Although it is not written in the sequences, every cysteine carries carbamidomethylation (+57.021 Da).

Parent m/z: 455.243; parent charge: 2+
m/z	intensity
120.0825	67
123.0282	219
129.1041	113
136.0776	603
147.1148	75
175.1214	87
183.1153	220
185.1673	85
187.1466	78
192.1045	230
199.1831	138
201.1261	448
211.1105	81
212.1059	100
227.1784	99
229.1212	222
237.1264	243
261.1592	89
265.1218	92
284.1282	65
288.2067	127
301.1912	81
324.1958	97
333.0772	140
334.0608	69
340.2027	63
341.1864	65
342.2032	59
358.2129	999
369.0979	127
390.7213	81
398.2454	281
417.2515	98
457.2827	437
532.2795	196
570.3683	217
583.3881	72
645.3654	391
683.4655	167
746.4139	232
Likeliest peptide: YTIDEIR 0.99
Share of listed intensity explained: 28%; Bonds covered: 6 of 6; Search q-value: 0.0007; Measured neutral mass: 908.471 Da
Matched peaks: 136.08 [Y immonium], 175.12 [y1+], 237.13 [a2+], 265.12 [b2+], 288.21 [y2+], 417.25 [y3+], 532.28 [y4+], 645.37 [y5+], 746.41 [y6+]

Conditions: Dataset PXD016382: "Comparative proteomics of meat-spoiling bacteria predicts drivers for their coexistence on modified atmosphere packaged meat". Recorded for this sample: material: bacterial cells; medium: meat simulation medium; time: exponential growth phase. Digestion enzyme: trypsin. Acquisition: HCD on Q Exactive HF-X.